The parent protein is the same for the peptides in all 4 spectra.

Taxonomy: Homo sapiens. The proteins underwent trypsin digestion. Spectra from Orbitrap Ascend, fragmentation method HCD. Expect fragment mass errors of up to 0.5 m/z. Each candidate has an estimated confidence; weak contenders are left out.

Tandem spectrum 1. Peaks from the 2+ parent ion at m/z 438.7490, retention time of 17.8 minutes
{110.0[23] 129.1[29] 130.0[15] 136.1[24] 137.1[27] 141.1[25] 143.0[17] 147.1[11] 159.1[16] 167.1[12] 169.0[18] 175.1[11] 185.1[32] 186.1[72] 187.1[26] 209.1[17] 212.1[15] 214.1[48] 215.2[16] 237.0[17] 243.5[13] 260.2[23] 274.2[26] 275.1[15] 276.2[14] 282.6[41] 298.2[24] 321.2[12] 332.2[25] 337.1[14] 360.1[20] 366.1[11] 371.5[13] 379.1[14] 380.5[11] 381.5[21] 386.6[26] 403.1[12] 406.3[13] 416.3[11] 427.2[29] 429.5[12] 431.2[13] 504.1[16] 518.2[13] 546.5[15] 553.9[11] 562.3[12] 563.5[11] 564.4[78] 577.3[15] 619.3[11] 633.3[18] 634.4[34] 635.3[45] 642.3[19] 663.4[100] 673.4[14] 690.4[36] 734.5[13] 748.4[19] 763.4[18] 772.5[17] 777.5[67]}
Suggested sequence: NVVHELR[+10.0083]
Match confidence: near certain, 99%
Peak identities:
m/z 110.0: H immonium
m/z 167.1: y1-H2O
m/z 185.1: y1
m/z 186.1: a2
m/z 214.1: b2
m/z 282.6: y4^2
m/z 298.2: y2
m/z 332.2: y5^2
m/z 427.2: y3
m/z 562.3: b5-NH3
m/z 564.4: y4
m/z 663.4: y5

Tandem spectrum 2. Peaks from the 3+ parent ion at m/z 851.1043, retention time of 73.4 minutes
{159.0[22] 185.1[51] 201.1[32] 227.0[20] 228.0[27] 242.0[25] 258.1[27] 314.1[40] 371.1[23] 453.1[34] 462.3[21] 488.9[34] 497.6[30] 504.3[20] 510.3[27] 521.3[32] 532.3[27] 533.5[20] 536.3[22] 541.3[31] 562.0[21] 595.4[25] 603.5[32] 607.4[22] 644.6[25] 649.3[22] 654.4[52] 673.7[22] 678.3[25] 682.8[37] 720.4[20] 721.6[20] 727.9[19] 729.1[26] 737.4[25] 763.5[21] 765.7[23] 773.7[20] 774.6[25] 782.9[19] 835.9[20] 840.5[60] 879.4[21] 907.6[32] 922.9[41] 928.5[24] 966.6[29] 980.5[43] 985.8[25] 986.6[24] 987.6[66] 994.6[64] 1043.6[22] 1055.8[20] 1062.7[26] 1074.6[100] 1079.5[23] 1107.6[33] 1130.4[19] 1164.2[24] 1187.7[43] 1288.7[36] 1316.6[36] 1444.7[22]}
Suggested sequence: LDR[+10.0083]DPASGTALQEISFWLNLER[+10.0083]
Match confidence: near certain, 99%
Peak identities:
m/z 159.0: W immonium
m/z 185.1: y1
m/z 201.1: a2
m/z 314.1: y2
m/z 462.3: b9^2
m/z 510.3: b4
m/z 541.3: y4
m/z 607.4: b5
m/z 654.4: y5
m/z 678.3: b6
m/z 682.8: b13^2
m/z 737.4: a7
m/z 782.9: b15^2
m/z 840.5: y6
m/z 928.5: y16-H2O^2
m/z 987.6: y7
m/z 994.6: b10
m/z 1074.6: y8
m/z 1079.5: y19^2
m/z 1107.6: b11
m/z 1187.7: y9
m/z 1316.6: y10
m/z 1444.7: y11

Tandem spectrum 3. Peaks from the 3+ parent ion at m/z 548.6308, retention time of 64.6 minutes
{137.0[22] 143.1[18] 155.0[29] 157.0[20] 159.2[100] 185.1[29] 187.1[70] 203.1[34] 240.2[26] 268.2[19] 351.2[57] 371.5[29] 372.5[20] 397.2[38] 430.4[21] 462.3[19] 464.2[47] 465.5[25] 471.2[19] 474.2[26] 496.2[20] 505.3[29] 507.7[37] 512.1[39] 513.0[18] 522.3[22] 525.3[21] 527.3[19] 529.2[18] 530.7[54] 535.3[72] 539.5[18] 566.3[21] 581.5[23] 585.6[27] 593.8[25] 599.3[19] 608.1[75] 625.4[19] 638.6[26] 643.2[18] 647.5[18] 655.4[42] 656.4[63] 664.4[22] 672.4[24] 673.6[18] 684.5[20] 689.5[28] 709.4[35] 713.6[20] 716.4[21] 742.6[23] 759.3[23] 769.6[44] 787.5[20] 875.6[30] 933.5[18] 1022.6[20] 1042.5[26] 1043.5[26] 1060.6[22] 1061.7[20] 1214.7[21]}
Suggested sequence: NVHLAPGWLMQLEK[+8.0142]
Match confidence: near certain, 99%
Peak identities:
m/z 155.0: y1
m/z 159.2: W immonium
m/z 268.2: b5^2
m/z 351.2: b3
m/z 397.2: y3
m/z 464.2: b4
m/z 525.3: y4
m/z 535.3: b5
m/z 647.5: y11^2
m/z 656.4: y5
m/z 689.5: b7
m/z 716.4: y12^2
m/z 769.6: y6
m/z 875.6: b8

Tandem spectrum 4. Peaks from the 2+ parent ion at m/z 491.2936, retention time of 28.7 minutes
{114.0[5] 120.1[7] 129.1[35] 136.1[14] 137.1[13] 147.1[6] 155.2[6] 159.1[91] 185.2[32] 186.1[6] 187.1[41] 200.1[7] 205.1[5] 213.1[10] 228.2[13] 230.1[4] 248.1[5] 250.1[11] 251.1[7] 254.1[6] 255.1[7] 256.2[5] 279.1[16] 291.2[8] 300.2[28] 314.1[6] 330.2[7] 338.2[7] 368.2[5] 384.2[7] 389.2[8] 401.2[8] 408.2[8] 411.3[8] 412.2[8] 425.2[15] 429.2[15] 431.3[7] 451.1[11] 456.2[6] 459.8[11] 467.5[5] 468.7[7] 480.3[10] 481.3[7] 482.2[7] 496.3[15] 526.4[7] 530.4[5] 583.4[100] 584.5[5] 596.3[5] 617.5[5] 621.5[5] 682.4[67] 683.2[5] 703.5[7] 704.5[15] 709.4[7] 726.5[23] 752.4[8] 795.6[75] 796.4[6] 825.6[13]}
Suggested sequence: SVLVSAGNVK[+8.0142]
Match confidence: near certain, 99%
Peak identities:
m/z 155.2: y1
m/z 159.1: a2
m/z 187.1: b2
m/z 254.1: y2
m/z 300.2: b3
m/z 368.2: y3
m/z 408.2: y4-NH3
m/z 425.2: y4
m/z 496.3: y5
m/z 583.4: y6
m/z 584.5: y6 M+1
m/z 596.3: b7-H2O
m/z 682.4: y7
m/z 683.2: y7 M+1
m/z 795.6: y8
m/z 796.4: y8 M+1

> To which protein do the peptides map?
Cytoplasmic dynein 1 heavy chain 1 (DYNC1H1, Q14204).